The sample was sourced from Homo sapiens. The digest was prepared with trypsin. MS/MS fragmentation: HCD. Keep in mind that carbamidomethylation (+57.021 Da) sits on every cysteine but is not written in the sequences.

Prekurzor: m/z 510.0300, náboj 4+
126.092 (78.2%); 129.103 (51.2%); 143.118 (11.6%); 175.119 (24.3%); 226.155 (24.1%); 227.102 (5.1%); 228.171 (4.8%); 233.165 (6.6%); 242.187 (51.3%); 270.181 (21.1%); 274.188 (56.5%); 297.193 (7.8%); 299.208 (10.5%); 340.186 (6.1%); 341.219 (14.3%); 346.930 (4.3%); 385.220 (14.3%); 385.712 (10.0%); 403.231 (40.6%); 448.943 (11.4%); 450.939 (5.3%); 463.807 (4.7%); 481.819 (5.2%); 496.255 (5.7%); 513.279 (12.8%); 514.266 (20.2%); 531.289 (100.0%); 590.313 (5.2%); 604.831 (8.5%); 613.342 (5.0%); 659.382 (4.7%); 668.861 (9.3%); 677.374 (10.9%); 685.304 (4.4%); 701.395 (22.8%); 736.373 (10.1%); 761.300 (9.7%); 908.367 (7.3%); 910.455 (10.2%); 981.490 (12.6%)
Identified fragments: y4 (531.289) | immonium K(ac)-NH3 (126.092) | y2 (274.188) | y3 (403.231) | y1 (175.119) | PK internal (226.155) | y5 (701.395) | y4-NH3 (514.266) | y3-H2O (385.220) | y4-H2O (513.279) | immonium K(ac) (143.118) | b3 (299.208) | b12++ (668.861) | b11++ (604.831) | APK internal (297.193) | PEL internal (340.186) | PE internal (227.102) | b2 (228.171) | PELTED internal (685.304)
Rank 1: KVAPKPELTEDQK[Acetyl]QEVR
Posterior probability: 0.60
Lower-ranked matches: [Acetyl]-KVAPKPELTEDQKQEVR (0.40)
From protein: Centrin-1 (CETN1, Q12798)
Protein positions: 18-34
Measured neutral mass: 2036.091 Da